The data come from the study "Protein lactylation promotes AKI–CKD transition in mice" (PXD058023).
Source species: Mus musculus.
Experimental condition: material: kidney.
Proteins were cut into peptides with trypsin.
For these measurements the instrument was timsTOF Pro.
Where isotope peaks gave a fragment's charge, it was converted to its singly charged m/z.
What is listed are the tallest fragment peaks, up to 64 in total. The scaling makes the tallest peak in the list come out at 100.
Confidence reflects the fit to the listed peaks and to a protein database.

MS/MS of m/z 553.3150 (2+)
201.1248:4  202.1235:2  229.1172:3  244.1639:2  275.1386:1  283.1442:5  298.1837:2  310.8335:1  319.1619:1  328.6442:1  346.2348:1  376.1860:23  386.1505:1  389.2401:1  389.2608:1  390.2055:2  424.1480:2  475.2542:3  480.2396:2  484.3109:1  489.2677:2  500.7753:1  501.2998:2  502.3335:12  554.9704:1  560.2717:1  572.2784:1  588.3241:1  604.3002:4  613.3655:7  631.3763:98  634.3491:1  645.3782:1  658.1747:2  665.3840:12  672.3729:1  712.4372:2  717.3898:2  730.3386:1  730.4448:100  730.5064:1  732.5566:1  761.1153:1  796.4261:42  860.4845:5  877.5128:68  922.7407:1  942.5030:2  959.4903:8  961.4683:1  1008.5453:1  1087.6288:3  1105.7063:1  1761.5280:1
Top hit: DLFVELK[hydroxyisobutyryl]R (fairly high, 90%)
Mods: hydroxyisobutyrylation on K7; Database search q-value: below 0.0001; Taxon: Mus musculus
Peak assignments: y5 at 730.44; y4 at 631.38; y6 at 877.51; b3 at 376.19; y3 at 502.33; y4-H2O at 613.37; y6-NH3 at 860.48; a2 at 201.12; b5 at 604.30; b2 at 229.12; b4 at 475.25; y5-H2O at 712.44; int LFVE at 489.27